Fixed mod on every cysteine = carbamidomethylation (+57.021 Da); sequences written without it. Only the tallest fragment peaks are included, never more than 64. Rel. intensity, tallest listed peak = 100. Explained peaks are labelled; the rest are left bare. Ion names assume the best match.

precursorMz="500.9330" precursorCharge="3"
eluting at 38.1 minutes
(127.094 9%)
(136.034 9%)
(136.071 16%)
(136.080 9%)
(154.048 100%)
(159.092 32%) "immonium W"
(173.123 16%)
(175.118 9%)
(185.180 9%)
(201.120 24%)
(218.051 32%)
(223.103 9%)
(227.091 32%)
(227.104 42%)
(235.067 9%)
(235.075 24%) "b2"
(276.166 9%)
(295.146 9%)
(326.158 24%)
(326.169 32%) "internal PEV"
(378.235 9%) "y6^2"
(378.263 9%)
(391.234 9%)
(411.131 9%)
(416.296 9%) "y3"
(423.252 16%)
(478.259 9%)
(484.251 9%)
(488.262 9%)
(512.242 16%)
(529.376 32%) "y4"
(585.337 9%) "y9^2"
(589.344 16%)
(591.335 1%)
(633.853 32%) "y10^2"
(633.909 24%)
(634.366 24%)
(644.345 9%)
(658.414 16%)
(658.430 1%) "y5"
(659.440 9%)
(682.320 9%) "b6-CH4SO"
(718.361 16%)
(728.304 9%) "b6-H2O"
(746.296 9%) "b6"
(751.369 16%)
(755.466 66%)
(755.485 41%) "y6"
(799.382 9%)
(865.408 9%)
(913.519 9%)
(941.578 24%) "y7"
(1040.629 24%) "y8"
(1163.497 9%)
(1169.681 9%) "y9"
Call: SM[Oxidation]PEVWPEIIRK [confident, 99%]
Modifications: oxidation on M2 | Chemical formula: C68H109N17O19S | Intensity explained: 31% | Order not fixed by the main ion series: S1-M2, I10-K12

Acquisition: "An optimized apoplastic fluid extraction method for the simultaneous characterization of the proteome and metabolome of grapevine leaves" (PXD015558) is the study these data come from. Biological source: Vitis vinifera. For digestion, trypsin was used. The mass spectrometer was TripleTOF 6600.